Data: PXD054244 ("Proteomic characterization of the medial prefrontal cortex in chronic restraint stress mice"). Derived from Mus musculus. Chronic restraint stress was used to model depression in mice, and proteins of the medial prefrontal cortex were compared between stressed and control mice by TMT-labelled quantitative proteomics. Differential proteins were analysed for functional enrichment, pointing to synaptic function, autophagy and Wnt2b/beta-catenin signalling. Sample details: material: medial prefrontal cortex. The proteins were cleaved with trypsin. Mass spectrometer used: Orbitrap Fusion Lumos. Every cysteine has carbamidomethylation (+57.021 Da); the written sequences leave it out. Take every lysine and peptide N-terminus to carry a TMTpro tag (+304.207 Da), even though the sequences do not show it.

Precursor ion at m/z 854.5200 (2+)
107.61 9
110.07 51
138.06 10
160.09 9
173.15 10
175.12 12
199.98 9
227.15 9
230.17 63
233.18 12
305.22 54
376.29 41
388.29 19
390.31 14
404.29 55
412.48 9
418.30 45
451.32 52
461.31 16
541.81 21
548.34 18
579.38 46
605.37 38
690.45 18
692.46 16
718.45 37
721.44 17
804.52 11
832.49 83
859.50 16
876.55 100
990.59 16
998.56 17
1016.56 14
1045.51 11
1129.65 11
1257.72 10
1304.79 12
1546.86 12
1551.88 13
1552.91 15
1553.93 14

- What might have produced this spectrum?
  VGSGLNPSIQK
Conf.: 99%

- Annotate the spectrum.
  305.22: intact tag
376.29: a1
404.29: b1
451.32: y1
461.31: b2
548.34: b3
579.38: y2
605.37: b4
690.45: a5
692.46: y3
718.45: b5
832.49: b6
876.55: y5
990.59: y6
998.56: b8-H2O
1016.56: b8
1129.65: b9
1257.72: b10